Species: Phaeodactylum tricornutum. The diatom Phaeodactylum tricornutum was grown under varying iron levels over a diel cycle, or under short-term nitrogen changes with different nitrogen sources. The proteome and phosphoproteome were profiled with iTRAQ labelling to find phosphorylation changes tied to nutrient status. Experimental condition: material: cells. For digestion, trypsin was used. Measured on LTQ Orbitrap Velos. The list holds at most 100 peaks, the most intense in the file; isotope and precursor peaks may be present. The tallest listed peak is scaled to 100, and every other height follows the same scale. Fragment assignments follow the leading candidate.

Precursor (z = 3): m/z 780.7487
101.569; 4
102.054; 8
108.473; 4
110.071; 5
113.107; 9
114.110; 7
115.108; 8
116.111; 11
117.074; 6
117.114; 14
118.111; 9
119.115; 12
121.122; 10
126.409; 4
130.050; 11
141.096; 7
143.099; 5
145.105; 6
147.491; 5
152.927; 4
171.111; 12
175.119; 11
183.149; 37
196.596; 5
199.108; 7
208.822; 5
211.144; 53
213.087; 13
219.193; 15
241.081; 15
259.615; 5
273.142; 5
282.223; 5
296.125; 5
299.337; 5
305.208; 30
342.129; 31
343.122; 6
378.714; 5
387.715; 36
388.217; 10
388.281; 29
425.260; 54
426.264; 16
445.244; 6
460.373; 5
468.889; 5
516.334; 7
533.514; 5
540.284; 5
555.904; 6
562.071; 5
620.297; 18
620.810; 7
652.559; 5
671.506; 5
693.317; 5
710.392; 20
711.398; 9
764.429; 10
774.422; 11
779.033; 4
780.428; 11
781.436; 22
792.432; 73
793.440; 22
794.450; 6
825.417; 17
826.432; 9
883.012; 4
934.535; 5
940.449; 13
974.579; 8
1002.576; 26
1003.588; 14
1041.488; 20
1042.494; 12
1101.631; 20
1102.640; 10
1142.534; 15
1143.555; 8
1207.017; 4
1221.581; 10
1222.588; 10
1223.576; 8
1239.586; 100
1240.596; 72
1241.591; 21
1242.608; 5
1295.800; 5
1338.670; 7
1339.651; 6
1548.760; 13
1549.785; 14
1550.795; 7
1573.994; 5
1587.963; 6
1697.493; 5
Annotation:
- a1, 102.05
- H immonium, 110.07
- reporter, 113.11
- reporter, 114.11
- reporter, 115.11
- reporter, 116.11
- reporter, 117.11
- reporter, 118.11
- reporter, 119.12
- reporter, 121.12
- b1, 130.05
- int. AV, 171.11
- y1, 175.12
- int. PL-CO, 183.15
- int. PT, 199.11
- int. PL, 211.14
- b2-H2O, 241.08
- intact tag, 305.21
- b3-H2O, 342.13
- b4-H2O^2, 387.72
- b4-H2O^2 13C, 388.22
- y3, 425.26
- y3 13C, 426.26
- b5^2, 445.24
- y4, 540.28
- y11^2, 620.30
- y6, 710.39
- y6 13C, 711.40
- b4-H2O, 774.42
- b4, 792.43
- b4 13C, 793.44
- b4 13C2, 794.45
- y7, 825.42
- y8, 940.45
- a6, 974.58
- b6, 1002.58
- b6 13C, 1003.59
- y9, 1041.49
- y9 13C, 1042.49
- b7, 1101.63
- b7 13C, 1102.64
- y10, 1142.53
- y11-H2O, 1221.58
- y11-H2O 13C, 1222.59
- y11, 1239.59
- y11 13C, 1240.60
- y11 13C2, 1241.59
- y12, 1338.67
Candidates, best first:
#1 [+42.0106]-SETK[+304.2054]PLVPTTDDAVDHLR (confident)
Modifications: acetylation on the N-terminus and an iTRAQ 8-plex tag on K4
Elemental formula: C94[13C]7H166N27[15N]O35
Calculated mass: 2339.2276 Da
Mass error: -1.4 ppm
Backbone bonds with an ion: 13 of 17
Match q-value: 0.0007
Protein's organism: Phaeodactylum tricornutum
Residues whose order the peaks leave open: E2-K4, A13-V14, H16-L17